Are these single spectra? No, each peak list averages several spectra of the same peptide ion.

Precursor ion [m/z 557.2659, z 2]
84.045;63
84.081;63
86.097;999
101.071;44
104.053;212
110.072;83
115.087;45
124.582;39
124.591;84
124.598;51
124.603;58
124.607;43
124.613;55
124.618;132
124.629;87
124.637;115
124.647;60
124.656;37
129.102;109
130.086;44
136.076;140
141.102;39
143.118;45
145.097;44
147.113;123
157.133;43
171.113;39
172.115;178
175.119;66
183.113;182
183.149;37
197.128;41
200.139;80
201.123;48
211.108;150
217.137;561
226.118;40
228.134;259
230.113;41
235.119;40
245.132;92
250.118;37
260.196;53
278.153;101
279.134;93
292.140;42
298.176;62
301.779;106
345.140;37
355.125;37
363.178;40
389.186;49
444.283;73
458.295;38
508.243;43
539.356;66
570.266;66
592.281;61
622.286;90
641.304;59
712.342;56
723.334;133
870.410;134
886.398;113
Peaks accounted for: 147.11 = y1, 278.15 = y2, 508.24 = y4, 622.29 = y5, 723.33 = y6, 886.40 = y7, 228.13 = b2, 129.10 = y1-H2O, 130.09 = y1-NH3, 389.19 = y3-H2O, 211.11 = b2-NH3, 200.14 = a2, 345.14 = int. NTE, 84.05 = immonium E-H2O, 84.08 = immonium K-NH3, 86.10 = immonium L/I, 104.05 = immonium M, 136.08 = immonium Y
Best hit: LNYTNTEMK
Certainty: near certain
Not ruled out: none found
Modified residues: none
Formula: C47H76N12O17S
Cleavages seen: 6 of 8
Protein match: Uncharacterized lipoprotein YdcL (ydcL, P64451)
Protein positions: 94-102
Protein's organism: Escherichia coli
Residues the ladder does not order: L1-N2, T6-E7

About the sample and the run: Material from Escherichia coli was analysed. Fragmentation = HCD.